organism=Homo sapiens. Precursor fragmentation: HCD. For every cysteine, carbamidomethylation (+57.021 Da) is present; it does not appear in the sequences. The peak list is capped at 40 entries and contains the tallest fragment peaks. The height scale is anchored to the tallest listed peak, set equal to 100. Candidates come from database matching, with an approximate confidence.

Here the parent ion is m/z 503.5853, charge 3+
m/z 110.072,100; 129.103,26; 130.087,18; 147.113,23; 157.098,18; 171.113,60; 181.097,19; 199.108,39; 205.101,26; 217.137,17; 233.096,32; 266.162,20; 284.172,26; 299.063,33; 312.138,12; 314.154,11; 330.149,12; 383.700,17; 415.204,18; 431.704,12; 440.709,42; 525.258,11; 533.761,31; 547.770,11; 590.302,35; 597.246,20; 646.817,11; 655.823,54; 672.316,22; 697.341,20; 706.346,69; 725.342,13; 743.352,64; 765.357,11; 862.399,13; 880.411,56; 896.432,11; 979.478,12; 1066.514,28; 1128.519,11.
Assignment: PTMLSVHAEQMHK
Estimated confidence: 99%
Modified residues: none; Elemental formula: C64H105N19O19S2; Share of listed intensity explained: 86%; Order taken from the database: E9-Q10
Marked peaks:
110.07 → imm. H
129.10 → y1-H2O
130.09 → y1-NH3
147.11 → y1
171.11 → a2
181.10 → b2-H2O
199.11 → b2
205.10 → int(TM-CO)
233.10 → int(TM)
266.16 → y2-H2O
284.17 → y2
312.14 → b3-H2O
330.15 → b3
383.70 → b7^2
431.70 → y7-H2O^2
440.71 → y7^2
525.26 → y4-H2O
533.76 → y9^2
547.77 → b10^2
590.30 → y10^2
646.82 → y11-H2O^2
655.82 → y11^2
672.32 → y5
697.34 → y12-H2O^2
706.35 → y12^2
725.34 → y6-H2O
743.35 → y6
862.40 → y7-H2O
880.41 → y7
979.48 → y8
1066.51 → y9